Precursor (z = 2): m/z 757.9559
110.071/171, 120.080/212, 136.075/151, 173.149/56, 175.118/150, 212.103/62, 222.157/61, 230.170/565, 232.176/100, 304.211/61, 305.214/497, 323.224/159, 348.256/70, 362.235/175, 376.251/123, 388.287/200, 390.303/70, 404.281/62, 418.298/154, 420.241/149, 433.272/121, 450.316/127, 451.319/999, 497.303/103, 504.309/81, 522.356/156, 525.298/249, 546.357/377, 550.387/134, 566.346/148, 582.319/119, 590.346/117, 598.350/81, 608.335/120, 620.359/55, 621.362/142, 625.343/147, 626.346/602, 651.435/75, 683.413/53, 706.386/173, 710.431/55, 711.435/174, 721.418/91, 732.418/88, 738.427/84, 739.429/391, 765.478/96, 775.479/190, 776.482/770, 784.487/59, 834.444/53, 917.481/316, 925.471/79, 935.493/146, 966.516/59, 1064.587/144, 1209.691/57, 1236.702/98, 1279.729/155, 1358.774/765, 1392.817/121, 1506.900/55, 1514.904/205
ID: (tmtpro)-GYTIPIDK(tmtpro)
P(correct): 0.50
Competing matches: (tmtpro)-GYTIPLDK(tmtpro) 0.50
Precursor neutral mass: 1513.897 Da
Annotation (first sequence): 451.319 = y(1)+ | 776.482 = y(4)+ | 626.346 = b(3)+ | 305.214 = whole tag | 739.429 = b(4)+ | 525.298 = b(2)+ | 1514.904 = precursor+ | 362.235 = b(1)+ | 711.435 = a(4)+ | 136.075 = imm Y | 566.346 = y(2)+ | 1064.587 = b(7)+ | 608.335 = b(3)-H2O+ | 497.303 = a(2)+ | 721.418 = b(4)-H2O+ | 598.350 = a(3)+

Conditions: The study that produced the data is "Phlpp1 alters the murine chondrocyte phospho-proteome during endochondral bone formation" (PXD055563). Organism(s): Mus musculus. The sample: material: chondrocytes; extract: total protein (unenriched); fraction: 10. Digestion was done with trypsin. The experiment used Orbitrap Fusion Lumos as its mass spectrometer.